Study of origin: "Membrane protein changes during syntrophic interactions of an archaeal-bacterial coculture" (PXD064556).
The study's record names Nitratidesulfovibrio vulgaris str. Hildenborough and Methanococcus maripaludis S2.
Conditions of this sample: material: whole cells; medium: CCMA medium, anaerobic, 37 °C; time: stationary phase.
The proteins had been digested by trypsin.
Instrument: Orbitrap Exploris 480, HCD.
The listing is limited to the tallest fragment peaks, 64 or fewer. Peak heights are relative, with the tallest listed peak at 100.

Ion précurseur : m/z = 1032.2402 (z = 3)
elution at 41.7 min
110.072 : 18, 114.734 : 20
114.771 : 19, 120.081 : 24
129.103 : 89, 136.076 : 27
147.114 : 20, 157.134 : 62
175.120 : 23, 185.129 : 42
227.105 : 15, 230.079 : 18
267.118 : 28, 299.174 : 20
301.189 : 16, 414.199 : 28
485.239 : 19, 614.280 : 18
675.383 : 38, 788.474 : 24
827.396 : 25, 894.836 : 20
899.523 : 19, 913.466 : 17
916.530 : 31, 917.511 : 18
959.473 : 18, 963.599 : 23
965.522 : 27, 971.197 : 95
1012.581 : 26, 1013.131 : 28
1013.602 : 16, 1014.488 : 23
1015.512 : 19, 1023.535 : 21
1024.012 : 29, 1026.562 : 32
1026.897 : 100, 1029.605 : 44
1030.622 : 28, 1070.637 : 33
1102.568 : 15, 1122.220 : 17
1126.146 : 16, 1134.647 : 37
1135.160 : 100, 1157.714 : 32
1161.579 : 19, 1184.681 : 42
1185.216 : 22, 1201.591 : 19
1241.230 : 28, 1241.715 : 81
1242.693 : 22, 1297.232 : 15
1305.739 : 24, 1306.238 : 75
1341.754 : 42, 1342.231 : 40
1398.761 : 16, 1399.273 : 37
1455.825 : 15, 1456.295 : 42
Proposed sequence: ALNDAENVEDVKEVLNAIKLQIGSQGAKK
Conf.: high
Theoretical neutral mass: 3093.6670 Da
Backbone bonds with an ion: 12 of 28
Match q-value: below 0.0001
Protein match: Conserved hypothetical archaeal protein (MMP1586, Q6LWW8)
Location: 48-76
Residues the ladder does not order: A1-L2, N7-V8, E9-I18, G23-K28
Fragment matches: {"p-NH3+++ isotope": 1026.897, "y(1)-H2O": 129.103, "a(2)": 157.134, "y(10)": 1029.605, "b(2)": 185.129, "y(7)": 675.383, "y(26)++ isotope": 1399.273, "y(21)++": 1134.647, "p-NH3+++": 1026.562, "y(11)": 1157.714, "y(9)": 916.530, "y(23)++": 1241.230, "b(4)": 414.199, "y(10)-NH3": 1012.581, "b(8)": 827.396, "y(24)++": 1305.739, "y(8)": 788.474, "b(3)": 299.174, "y(1)": 147.114, "b(5)": 485.239, "b(6)": 614.280, "y(21)-NH3++": 1126.146, "y(26)++": 1398.761, "y(24)-NH3++": 1297.232}